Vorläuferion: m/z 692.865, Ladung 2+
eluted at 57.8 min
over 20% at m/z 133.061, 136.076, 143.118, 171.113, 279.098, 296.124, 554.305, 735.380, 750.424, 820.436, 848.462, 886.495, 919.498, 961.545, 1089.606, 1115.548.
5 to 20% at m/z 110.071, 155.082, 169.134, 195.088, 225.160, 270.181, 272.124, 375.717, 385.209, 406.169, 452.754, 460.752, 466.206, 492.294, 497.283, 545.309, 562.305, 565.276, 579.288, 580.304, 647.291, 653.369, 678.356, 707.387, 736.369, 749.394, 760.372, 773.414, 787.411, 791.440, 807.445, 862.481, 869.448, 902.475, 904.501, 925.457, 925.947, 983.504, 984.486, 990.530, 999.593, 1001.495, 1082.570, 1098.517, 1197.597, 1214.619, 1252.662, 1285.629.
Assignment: VAVNDVHLLQYN
Probability: 0.99
Modifications: none; Chemical formula: C62H97N17O19; Theoretical neutral mass: 1383.7147 Da; Observed mass: 1383.715 Da; Specificity: one end was not made by the enzyme; Order not shown by the fragments: V1-A2, D5-V6
Fragment assignments: 133.061 y1, 296.124 y2, 787.411 y6, 1001.495 y8, 1115.548 y9, 1214.619 y10, 171.113 b2, 270.181 b3, 735.380 b7, 848.462 b8, 961.545 b9, 1089.606 b10, 545.309 b10++, 1252.662 b11, 279.098 y2-NH3, 406.169 y3-H2O, 869.448 y7-NH3, 983.504 y8-H2O, 984.486 y8-NH3, 1098.517 y9-NH3, 1197.597 y10-NH3, 580.304 b6-H2O, 143.118 a2, 707.387 a7, 466.206 internal NDVH, 492.294 internal HLLQ, 110.071 imm H, 136.076 imm Y

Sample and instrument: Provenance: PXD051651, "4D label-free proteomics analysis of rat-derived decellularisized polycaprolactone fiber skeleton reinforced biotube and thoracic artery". Organism(s): Rattus norvegicus. Sample conditions: material: decellularized polycaprolactone fiber reinforced biotube. Enzymatic digestion was performed using trypsin. Instrument: Orbitrap Fusion; fragmentation: HCD.